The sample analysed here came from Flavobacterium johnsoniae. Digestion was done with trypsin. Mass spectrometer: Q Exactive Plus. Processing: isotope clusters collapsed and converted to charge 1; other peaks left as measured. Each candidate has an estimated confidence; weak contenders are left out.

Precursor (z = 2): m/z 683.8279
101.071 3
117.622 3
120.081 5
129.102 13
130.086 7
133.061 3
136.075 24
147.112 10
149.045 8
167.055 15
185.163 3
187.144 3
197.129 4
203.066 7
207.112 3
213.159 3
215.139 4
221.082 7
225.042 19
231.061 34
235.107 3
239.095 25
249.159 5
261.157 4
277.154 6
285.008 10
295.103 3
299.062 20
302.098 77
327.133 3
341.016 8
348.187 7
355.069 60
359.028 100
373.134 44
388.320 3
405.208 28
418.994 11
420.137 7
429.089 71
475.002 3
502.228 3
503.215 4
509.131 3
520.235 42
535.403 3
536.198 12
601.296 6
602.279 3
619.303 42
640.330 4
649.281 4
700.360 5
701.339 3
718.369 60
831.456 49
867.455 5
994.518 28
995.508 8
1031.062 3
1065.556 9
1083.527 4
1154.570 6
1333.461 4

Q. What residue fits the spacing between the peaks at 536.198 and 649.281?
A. The residue mass of leucine or isoleucine (L/I) is 113.084, which matches the gap of 113.083.

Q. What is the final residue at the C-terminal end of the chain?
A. The residue is lysine (K).

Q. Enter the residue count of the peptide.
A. Length: 13 residues.

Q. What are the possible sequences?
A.
1. DDAAYIVVN[+0.9840]GSNK, probability 0.99

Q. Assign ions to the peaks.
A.
mz,ion
129.102,y1-H2O
130.086,y1-NH3
136.075,Y immonium
147.112,y1
185.163,int IV-CO
203.066,a2
207.112,int AY-CO
213.159,int IV
231.061,b2
235.107,int AY
249.159,int YI-CO
261.157,y2
277.154,int YI
302.098,b3
348.187,y3
373.134,b4
405.208,y4
502.228,y5-H2O
520.235,y5
536.198,b5
601.296,y6-H2O
602.279,y6-NH3
619.303,y6
649.281,b6
700.360,y7-H2O
701.339,y7-NH3
718.369,y7
831.456,y8
994.518,y9
1065.556,y10

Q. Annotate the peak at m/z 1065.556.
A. m/z 1065.556 = y10; the last 10 residues (AYIVVNGSNK), charge 1+.

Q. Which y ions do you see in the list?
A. y1, y2, y3, y4, y5, y6, y7, y8, y9 and y10.